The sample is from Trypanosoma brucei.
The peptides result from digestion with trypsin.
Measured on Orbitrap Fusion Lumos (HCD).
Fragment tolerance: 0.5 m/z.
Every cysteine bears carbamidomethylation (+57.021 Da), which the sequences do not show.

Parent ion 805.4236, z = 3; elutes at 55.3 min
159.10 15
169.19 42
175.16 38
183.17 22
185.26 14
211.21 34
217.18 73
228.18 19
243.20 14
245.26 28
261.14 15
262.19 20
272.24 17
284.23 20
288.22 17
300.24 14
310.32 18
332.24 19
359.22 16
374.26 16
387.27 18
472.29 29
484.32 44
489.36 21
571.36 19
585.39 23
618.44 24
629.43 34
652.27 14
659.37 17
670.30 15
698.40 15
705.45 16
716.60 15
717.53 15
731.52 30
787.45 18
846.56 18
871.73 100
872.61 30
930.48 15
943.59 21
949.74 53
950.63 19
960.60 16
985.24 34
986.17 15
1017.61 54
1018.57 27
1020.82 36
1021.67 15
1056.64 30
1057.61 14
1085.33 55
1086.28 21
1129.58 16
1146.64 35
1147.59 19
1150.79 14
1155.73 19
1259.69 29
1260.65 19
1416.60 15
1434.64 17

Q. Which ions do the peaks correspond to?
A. y1 = 175.16 | y2 = 262.19 | y4 = 489.36 | y5 = 618.44 | y6 = 731.52 | y7 = 846.56 | y8 = 960.60 | y9 = 1017.61 | y10 = 1146.64 | y11 = 1259.69 | b2 = 217.18 | b3 = 288.22 | b4 = 359.22 | b6 = 571.36 | b9 = 943.59 | b10 = 1056.64 | b11 = 1155.73 | y10-NH3 = 1129.58 | y4^2 or y2-NH3 = 245.26 | y9 isotope = 1018.57 | b10 isotope = 1057.61 | y10 isotope = 1147.59 | y11 isotope = 1260.65

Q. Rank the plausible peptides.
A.
* TDAALVKDELVLEGNDLEQVSR (99%)

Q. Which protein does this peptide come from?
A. 60S ribosomal protein L9, putative (Tb10.70.7010, Q38CD0), residues 133 to 154 (not unique: other genes encoding it, 1).

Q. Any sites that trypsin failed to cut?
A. Total missed: 1 (after K7).

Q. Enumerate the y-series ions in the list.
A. y1, y2, y4, y5, y6, y7, y8, y9, y10 and y11.